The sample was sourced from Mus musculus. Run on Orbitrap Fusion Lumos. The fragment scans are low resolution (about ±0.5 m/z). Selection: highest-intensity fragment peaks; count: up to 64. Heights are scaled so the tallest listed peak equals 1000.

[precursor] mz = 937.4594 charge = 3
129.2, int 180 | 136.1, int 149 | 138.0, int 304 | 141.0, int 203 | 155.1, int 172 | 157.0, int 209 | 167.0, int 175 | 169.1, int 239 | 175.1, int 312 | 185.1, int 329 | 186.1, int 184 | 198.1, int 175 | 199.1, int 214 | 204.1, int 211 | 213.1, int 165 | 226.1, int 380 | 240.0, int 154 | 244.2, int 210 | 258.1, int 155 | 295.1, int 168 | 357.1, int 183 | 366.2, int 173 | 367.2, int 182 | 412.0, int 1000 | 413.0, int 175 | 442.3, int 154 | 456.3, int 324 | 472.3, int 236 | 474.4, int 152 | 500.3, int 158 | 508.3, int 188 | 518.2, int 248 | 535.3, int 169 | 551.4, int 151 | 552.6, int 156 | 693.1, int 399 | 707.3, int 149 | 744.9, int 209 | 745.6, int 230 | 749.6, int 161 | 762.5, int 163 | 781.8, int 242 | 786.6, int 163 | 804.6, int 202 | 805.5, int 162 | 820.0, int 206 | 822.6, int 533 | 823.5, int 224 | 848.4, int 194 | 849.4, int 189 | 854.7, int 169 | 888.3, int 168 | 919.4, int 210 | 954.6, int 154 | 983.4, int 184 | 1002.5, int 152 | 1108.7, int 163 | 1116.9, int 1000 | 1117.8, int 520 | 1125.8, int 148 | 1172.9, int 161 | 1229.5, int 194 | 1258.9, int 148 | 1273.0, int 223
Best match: APSPQPGLGSIHADSPPS(ph)PDPIRPPSR [likely, 65%] / APSPQPGLGSIHADS(ph)PPSPDPIRPPSR [unlikely, 30%]
Same sequence; the site is what is uncertain.
Precursor neutral mass: 2809.356 Da
Peak identities, assuming the first: {"412.0": "y7^2", "1116.9": "y21^2 or y22-H3PO4^2", "822.6": "y7", "693.1": "y13-H3PO4^2", "456.3": "y4", "175.1": "y1", "169.1": "b2", "823.5": "y7+i", "1273.0": "y25-H3PO4^2", "244.2": "y2-H2O", "157.0": "y1-H2O", "141.0": "a2", "1229.5": "y23^2 or y24-H3PO4^2", "854.7": "y16-H3PO4^2", "954.6": "y18-H3PO4^2"}